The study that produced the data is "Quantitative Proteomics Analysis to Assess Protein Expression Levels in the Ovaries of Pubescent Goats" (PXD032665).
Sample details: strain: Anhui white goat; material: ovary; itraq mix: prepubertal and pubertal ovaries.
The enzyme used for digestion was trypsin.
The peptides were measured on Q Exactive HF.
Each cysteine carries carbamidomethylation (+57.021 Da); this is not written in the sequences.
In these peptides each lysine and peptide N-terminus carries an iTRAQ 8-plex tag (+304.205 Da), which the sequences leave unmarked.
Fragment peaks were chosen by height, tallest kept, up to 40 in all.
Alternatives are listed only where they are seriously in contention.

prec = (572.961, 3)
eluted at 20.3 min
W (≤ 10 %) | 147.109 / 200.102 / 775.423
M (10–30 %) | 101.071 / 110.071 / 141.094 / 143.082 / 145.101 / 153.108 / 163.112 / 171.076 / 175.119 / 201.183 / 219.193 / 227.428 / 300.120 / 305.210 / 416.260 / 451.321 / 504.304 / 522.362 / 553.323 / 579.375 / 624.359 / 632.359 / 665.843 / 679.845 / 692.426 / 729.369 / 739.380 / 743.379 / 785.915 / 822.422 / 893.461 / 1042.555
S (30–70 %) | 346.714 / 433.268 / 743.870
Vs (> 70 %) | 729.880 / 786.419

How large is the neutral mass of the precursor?
1715.861 Da, obtained as 3 × (m/z − 1.00728).

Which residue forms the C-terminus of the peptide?
It is arginine (R).

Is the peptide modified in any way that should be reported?
Yes. Modification list: oxidation on M6.

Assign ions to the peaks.
y(1) +R 175.12; y(3) +LQ 416.26; y(4) +H 553.32; y(5) +A 624.36; y(6) +D 739.38; b(1) +Q 433.27; b(2) +A 504.30; b(3) +Q 632.36; y(7)-CH4SO 822.42; y(8)-CH4SO 893.46; imm(Q) 101.07; imm(H) 110.07; cleaved tag 305.21

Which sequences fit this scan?
  QAQQAM[Oxidation]DAHLQR [99%]